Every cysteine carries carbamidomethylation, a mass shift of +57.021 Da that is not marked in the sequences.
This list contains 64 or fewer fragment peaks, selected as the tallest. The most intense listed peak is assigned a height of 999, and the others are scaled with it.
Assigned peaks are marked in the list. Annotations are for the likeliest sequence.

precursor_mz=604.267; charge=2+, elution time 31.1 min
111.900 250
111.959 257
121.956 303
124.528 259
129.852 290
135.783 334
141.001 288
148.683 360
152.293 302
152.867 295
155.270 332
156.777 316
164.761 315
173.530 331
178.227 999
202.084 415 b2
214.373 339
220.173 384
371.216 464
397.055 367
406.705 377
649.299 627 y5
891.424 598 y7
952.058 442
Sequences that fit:
  NSDEICENVK (90%)
Mods: only the fixed ones
Molecular formula: C47H78N14O21S
Intensity explained: 18%
Backbone bonds with an ion: 3 of 9
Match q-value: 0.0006
Source protein: LCCL domain-containing protein, putative (PBANKA_0204500, A0A509AF04)
Species: Plasmodium berghei
Observed mass: 1206.519 Da

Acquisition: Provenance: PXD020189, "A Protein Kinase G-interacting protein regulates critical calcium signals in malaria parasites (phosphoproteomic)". The sample material stems from Plasmodium berghei ANKA. Proteins separated by SDS-PAGE, 180-220 kDa band excised, in-gel trypsin digestion, TiO2 then Fe-NTA phosphopeptide enrichment; nanoLC C18 90 min gradient, Orbitrap Fusion Lumos DDA with HCD. The sample: strain: ANKA. The digestion used trypsin. The experiment used Orbitrap Fusion Lumos as its mass spectrometer.